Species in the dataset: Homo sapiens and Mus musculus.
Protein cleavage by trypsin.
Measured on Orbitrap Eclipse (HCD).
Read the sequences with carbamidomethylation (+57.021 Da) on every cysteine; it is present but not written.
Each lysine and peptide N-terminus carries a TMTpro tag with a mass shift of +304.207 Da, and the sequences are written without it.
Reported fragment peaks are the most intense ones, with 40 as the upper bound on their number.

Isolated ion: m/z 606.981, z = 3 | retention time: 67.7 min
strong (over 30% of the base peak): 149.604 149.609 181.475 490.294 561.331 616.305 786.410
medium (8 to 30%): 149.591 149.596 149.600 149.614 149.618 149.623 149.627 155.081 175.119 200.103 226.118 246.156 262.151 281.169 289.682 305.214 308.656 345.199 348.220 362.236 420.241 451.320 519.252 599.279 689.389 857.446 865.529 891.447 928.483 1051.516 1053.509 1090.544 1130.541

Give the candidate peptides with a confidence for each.
GQAQSDAAGLPGAESR
P(correct): 99%

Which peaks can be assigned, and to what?
155.081: internal PG, 175.119: y1, 200.103: internal QA, 226.118: internal PGA, 262.151: y2, 305.214: whole tag, 308.656: y6++, 362.236: b1, 490.294: b2, 519.252: y5, 561.331: b3, 599.279: y6-NH3, 616.305: y6, 689.389: b4, 786.410: y8, 857.446: y9, 891.447: b6, 928.483: y10, 1090.544: b9, 1130.541: y12

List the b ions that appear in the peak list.
b1, b2, b3, b4, b6 and b9.

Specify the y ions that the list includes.
y1, y2, y5, y6, y8, y9, y10 and y12.

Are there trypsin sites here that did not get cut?
Count: 0.

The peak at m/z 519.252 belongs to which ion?
m/z 519.252 is y5: the last 5 residues (GAESR), charge 1+.